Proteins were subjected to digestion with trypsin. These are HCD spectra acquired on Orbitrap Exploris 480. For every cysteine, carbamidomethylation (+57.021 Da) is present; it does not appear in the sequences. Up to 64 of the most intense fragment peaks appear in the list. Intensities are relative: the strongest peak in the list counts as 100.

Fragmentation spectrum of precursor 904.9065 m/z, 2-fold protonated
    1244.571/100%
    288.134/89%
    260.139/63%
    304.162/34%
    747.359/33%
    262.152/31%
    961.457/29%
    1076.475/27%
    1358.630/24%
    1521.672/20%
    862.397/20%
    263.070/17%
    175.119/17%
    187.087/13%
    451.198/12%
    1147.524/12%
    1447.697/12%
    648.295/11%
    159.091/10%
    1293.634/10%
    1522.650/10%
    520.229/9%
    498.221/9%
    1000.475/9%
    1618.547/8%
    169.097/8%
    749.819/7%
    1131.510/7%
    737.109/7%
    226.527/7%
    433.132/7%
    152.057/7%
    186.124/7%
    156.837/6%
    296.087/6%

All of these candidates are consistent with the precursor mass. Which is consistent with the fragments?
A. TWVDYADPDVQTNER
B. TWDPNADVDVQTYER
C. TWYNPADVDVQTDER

Choice C, TWYNPADVDVQTDER. Series b and y, matched ions: 4 for A, 4 for B and 14 for C.

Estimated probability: 99%
What each peak is: 159.091 is immonium W, 169.097 is internal PA, 175.119 is y1, 260.139 is a2, 288.134 is b2, 304.162 is y2, 451.198 is b3, 498.221 is internal PADVD, 520.229 is y4, 648.295 is y5, 747.359 is y6, 862.397 is y7, 961.457 is y8, 1076.475 is y9, 1147.524 is y10, 1244.571 is y11, 1358.630 is y12, 1521.672 is y13